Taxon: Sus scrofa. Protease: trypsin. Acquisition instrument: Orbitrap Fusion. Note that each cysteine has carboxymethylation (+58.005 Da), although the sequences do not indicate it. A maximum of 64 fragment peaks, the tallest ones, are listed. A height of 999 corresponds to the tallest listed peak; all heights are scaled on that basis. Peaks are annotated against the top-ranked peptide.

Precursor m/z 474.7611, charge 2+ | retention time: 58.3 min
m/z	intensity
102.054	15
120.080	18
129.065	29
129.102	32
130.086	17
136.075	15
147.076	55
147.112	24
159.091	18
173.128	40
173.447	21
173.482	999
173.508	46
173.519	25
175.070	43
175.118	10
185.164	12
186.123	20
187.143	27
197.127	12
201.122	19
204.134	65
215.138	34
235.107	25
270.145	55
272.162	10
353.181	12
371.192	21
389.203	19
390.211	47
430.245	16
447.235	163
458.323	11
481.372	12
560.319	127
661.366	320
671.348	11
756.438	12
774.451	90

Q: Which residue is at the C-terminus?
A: Lysine, symbol K.

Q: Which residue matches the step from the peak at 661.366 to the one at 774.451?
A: The peaks are 113.085 apart, matching leucine or isoleucine (L/I) with residue mass 113.084.

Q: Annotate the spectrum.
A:
147.112: y1+ +K
204.134: y2+ +G
390.211: y3+ +W
447.235: y4+ +G
560.319: y5+ +L
661.366: y6+ +T
774.451: y7+ +I
175.070: b2+ +SS
389.203: b4+ +IT
129.102: y1-H2O+
130.086: y1-NH3+
186.123: y2-H2O+
756.438: y7-H2O+
270.145: b3-H2O+
371.192: b4-H2O+
147.076: a2+
173.128: internal SI-CO
187.143: internal IT-CO
197.127: internal IT-H2O
201.122: internal SI
215.138: internal IT
272.162: internal TLG
159.091: imm(W)

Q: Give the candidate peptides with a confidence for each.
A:
  SSITLGWGK | 99%

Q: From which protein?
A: Titin (A0A480SN35), residues 13286 to 13294; the same sequence is also encoded elsewhere (other genes: 19).